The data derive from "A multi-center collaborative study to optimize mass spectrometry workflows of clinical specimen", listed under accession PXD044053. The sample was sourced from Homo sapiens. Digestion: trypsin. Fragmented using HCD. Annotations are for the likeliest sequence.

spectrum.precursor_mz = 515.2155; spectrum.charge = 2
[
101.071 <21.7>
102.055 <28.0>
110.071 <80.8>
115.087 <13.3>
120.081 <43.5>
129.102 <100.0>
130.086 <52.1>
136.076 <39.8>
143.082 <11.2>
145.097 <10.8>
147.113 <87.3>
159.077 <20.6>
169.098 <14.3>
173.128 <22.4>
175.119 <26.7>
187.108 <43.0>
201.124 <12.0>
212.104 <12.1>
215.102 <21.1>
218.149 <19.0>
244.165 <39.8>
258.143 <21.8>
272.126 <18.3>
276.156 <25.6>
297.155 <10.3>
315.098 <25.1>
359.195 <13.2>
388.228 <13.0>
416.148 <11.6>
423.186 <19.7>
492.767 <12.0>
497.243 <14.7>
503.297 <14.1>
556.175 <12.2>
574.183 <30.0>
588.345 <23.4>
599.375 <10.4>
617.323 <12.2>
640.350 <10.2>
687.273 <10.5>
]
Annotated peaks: 102.055 = imm(E), 129.102 = y1-H2O, 130.086 = y1-NH3, 147.113 = y1, 187.108 = a2, 215.102 = b2, 258.143 = y2-H2O, 272.126 = b3, 276.156 = y2, 359.195 = y3-CH4SO, 423.186 = y3, 556.175 = y4-H2O, 574.183 = y4, 687.273 = y5
Peptide call: VDGALC[Trioxidation]M[Oxidation]EK [good]
Chemical formula: C39H68N10O18S2
Error: +1.0 ppm
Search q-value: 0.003
Protein match: Hemopexin (HPX, P02790)
Protein positions: 403-411
Protein's organism: Homo sapiens
Residues the ladder does not order: V1-D2